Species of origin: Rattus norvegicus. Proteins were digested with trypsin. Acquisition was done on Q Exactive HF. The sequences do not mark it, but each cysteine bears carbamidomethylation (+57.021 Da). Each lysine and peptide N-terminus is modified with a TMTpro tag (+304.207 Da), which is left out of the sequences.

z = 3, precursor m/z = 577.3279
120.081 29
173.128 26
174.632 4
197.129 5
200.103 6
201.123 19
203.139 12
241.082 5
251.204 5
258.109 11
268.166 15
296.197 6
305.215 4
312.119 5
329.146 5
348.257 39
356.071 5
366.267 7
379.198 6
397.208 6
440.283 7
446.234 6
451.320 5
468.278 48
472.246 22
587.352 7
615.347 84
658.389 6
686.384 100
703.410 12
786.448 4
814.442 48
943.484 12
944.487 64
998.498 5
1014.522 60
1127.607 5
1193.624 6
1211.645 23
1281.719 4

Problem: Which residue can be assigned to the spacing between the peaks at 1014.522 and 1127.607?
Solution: Gap 113.085: leucine or isoleucine (L/I), residue mass 113.084.

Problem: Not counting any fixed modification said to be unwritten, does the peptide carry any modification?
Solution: No.

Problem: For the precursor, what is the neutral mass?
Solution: 1728.962 Da = 3 × (m/z − 1.00728).

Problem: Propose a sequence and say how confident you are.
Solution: YFAQEALTVLSLA, probability 99%

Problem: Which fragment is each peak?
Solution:
203.139,y2
468.278,b1
615.347,b2
686.384,b3
814.442,b4
943.484,b5
1014.522,b6
1127.607,b7
440.283,a1
587.352,a2
658.389,a3
786.448,a4
173.128,internal-TV-CO
200.103,internal-AQ
201.123,internal-TV
258.109,internal-QE
329.146,internal-AQE
120.081,Imm-F
305.215,whole tag

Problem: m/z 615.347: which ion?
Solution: Peak at m/z 615.347, assigned b2: the first 2 residues (YF), charge 1+.

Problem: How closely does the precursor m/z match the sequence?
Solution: m/z calculated: 577.3280. Resulting error: -0.2 ppm.